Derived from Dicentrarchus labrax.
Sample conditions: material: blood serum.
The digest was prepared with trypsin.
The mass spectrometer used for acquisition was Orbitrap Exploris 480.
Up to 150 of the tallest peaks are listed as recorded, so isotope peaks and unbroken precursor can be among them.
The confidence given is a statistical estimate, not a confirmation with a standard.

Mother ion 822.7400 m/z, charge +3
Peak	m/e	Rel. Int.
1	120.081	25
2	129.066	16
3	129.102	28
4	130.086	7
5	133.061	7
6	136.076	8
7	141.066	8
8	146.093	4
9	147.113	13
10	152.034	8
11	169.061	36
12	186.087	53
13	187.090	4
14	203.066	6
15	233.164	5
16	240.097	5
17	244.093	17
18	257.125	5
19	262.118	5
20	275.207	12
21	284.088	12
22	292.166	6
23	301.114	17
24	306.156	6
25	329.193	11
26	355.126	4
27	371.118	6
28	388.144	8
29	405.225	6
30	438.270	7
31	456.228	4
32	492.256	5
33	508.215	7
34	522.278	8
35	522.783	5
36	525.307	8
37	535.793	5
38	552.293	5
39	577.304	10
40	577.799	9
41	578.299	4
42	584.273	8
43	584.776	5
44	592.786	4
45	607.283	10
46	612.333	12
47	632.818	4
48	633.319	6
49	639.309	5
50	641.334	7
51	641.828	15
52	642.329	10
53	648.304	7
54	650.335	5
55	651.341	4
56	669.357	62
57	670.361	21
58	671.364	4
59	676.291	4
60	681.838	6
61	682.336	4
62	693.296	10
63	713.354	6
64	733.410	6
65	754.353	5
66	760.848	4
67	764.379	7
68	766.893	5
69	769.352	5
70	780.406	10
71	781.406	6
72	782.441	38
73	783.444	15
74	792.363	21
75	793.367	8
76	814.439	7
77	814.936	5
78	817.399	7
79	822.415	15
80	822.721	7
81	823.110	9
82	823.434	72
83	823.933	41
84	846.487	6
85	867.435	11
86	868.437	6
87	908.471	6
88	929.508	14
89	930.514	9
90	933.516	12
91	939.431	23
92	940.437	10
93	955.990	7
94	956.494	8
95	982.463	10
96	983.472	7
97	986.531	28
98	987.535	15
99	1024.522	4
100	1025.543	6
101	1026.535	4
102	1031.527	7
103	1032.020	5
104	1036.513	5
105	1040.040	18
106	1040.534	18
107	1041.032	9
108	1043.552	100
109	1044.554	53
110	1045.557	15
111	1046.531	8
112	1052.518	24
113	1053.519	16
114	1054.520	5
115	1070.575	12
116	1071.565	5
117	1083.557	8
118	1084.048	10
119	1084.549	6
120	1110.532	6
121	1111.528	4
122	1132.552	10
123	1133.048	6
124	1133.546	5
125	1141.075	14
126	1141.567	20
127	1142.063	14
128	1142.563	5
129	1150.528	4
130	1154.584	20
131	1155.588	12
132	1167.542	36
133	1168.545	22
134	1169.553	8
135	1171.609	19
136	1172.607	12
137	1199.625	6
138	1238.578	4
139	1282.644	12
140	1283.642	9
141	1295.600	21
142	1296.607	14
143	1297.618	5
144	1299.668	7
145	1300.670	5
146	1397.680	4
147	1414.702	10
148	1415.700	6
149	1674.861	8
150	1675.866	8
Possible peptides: {"GQDSPAHVFLDQQGGFIGSSYKK": "very high"}
Modified residues: none | Monoisotopic mass: 2465.1975 Da | Error: +0.3 ppm | Explained intensity: 72% | Bond coverage: 20 of 22 | Protein: Hephaestin (cp, A0A8C4EIT7) | Residues: 744-766 | Organism: Dicentrarchus labrax | Observed mass: 2465.198 Da | Order not fixed by the main ion series: G1-Q2, P5-A6
Ions assigned: 147.113 = y1, 275.207 = y2, 438.270 = y3, 525.307 = y4, 612.333 = y5, 669.357 = y6, 782.441 = y7, 929.508 = y8, 986.531 = y9, 1043.552 = y10, 522.278 = y10^2, 1171.609 = y11, 1299.668 = y12, 650.335 = y12^2, 1414.702 = y13, 1674.861 = y15, 955.990 = y17^2, 1040.040 = y19^2, 1083.557 = y20^2, 1141.075 = y21^2, 186.087 = b2, 301.114 = b3, 388.144 = b4, 693.296 = b7, 792.363 = b8, 939.431 = b9, 1052.518 = b10, 1167.542 = b11, 584.273 = b11^2, 1295.600 = b12, 648.304 = b12^2, 769.352 = b15^2, 129.102 = y1-18, 130.086 = y1-17, 1025.543 = y10-18, 1154.584 = y11-17, 577.304 = y11-18^2, 1282.644 = y12-17, 641.334 = y12-18^2, 641.828 = y12-17^2, 1397.680 = y13-17, 1031.527 = y19-17^2, 1132.552 = y21-17^2, 169.061 = b2-17, 284.088 = b3-17, 371.118 = b4-17, 760.848 = b15-17^2, 1024.522 = a10, 203.066 = int DS, 244.093 = int QD, 257.125 = int QQ, 262.118 = int GGF, 292.166 = int YK, 306.156 = int PAH, 405.225 = int PAHV, 552.293 = int PAHVF, 120.081 = F immonium, 136.076 = Y immonium, 187.090 = b2 isotope, 522.783 = y10^2 isotope, 584.776 = b11^2 isotope, 642.329 = y12-17^2 isotope, 670.361 = y6 isotope, 671.364 = y6 2nd isotope, 783.444 = y7 isotope, 793.367 = b8 isotope, 930.514 = y8 isotope, 940.437 = b9 isotope, 956.494 = y17^2 isotope, 987.535 = y9 isotope, 1032.020 = y19-17^2 isotope, 1040.534 = y19^2 isotope, 1041.032 = y19^2 2nd isotope, 1044.554 = y10 isotope, 1045.557 = y10 2nd isotope, 1053.519 = b10 isotope, 1054.520 = b10 2nd isotope, 1133.048 = y21-17^2 isotope, 1133.546 = y21-17^2 2nd isotope, 1141.567 = y21^2 isotope, 1142.063 = y21^2 2nd isotope, 1142.563 = y21^2 3rd isotope, 1155.588 = y11-17 isotope, 1168.545 = b11 isotope, 1169.553 = b11 2nd isotope, 1172.607 = y11 isotope, 1283.642 = y12-17 isotope, 1296.607 = b12 isotope, 1297.618 = b12 2nd isotope, 1300.670 = y12 isotope, 1415.700 = y13 isotope, 1675.866 = y15 isotope